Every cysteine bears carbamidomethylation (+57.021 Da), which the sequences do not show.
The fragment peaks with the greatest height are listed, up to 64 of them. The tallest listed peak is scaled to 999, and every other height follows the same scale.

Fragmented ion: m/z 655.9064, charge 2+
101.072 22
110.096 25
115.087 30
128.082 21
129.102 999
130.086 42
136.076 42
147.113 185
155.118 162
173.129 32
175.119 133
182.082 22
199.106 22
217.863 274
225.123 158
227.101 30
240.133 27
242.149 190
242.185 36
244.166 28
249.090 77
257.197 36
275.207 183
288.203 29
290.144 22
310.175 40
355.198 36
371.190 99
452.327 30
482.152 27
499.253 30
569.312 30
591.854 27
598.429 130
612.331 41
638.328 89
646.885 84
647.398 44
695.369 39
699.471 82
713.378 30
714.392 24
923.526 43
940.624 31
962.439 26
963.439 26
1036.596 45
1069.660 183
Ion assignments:
101.07 → imm Q
129.10 → y(1)-H2O
130.09 → y(1)-NH3
147.11 → y(1)
225.12 → b(2)-NH3
242.15 → b(2)
257.20 → y(2)-H2O
275.21 → y(2)
371.19 → b(3)
499.25 → b(4)
598.43 → y(5)
612.33 → b(5)
647.40 → precursor-NH3²⁺
695.37 → b(6)-H2O
699.47 → y(6)
713.38 → b(6)
923.53 → b(8)
940.62 → y(8)
1036.60 → b(9)
1069.66 → y(9)
Matches:
1. [Delta:H(2)C(2)]-SKEQLTPLIKK: more likely than not

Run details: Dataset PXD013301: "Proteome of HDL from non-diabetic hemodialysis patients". Source organism: Homo sapiens. Sample details: material: HDL from plasma; clinical group: healthy control (potential kidney donor). Cleavage enzyme: trypsin. The mass spectrometer was Q Exactive.